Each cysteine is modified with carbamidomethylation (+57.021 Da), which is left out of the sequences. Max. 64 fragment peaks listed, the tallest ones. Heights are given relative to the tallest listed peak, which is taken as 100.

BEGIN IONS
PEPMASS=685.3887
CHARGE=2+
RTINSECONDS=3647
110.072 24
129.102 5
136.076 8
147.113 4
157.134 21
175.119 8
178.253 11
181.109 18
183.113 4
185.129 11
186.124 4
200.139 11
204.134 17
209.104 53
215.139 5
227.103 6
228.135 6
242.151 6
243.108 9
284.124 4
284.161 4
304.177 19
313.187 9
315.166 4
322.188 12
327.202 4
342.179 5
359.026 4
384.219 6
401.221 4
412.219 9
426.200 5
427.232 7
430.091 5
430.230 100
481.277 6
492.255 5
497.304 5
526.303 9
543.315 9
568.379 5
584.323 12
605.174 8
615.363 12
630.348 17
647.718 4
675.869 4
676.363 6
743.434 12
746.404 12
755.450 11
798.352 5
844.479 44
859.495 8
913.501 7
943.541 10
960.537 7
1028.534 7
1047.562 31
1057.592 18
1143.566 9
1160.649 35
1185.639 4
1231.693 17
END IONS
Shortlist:
1. ALQNVTLSIPEGK: 99%
Mods: none | Calculated monoisotopic mass: 1368.7613 Da | Precursor error: +1.1 ppm | Intensity explained: 47% | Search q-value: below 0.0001 | Measured neutral mass: 1368.763 Da
Annotation: 129.102: y1-H2O | 147.113: y1 | 157.134: a2 | 185.129: b2 | 186.124: y2-H2O | 204.134: y2 | 215.139: int TL | 227.103: int PE | 242.151: int LQ | 243.108: int QN | 284.124: int PEG | 313.187: b3 | 315.166: y3-H2O | 342.179: int QNV | 412.219: y4-H2O | 427.232: b4 | 430.230: y4 | 526.303: b5 | 543.315: y5 | 584.323: y11-H2O^2 | 630.348: y6 | 743.434: y7 | 844.479: y8 | 943.541: y9 | 1057.592: y10 | 1185.639: y11

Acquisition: This sample is of Moorella thermoacetica ATCC 39073 origin. Proteins extracted with 1% SDS and 8 M urea, sonicated, trypsin digested, C18 spin column cleanup; EASY-nano-LC 1200 coupled to Orbitrap Fusion Lumos, DDA, label-free. Digestion enzyme: trypsin. Spectra from Orbitrap Fusion Lumos, fragmentation method HCD.